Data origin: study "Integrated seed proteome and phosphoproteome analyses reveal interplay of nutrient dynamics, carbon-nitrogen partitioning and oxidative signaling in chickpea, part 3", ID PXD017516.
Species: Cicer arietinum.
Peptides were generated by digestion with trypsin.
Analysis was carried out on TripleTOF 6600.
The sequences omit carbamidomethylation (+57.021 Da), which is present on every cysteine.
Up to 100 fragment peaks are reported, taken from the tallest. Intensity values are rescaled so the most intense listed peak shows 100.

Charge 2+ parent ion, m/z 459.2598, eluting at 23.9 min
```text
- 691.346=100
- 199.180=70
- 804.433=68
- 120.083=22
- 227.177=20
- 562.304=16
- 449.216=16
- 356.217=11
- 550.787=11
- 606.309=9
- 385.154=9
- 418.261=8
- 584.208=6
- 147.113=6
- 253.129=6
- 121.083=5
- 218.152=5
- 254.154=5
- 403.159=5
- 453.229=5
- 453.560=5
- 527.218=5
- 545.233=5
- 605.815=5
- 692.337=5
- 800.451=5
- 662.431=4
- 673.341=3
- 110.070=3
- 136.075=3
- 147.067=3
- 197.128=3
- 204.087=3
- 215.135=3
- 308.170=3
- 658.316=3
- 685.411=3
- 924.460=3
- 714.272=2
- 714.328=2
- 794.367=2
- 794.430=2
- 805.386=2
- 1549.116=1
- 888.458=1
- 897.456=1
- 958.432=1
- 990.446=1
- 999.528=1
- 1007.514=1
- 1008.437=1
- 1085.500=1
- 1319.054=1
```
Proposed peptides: {"ILELCAAK": "almost certain"}
PTMs: only the fixed ones; Molecular formula: C40H72N10O12S; Calculated mass: 916.5052 Da; Cleavages seen: 6 of 7; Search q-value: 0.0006; Order taken from the database: C5-A6
Interpreted peaks: 147.11 = y1 | 199.18 = a2 | 218.15 = y2 | 227.18 = b2 | 356.22 = b3 | 449.22 = y4 | 562.30 = y5 | 673.34 = y6-H2O | 691.35 = y6 | 804.43 = y7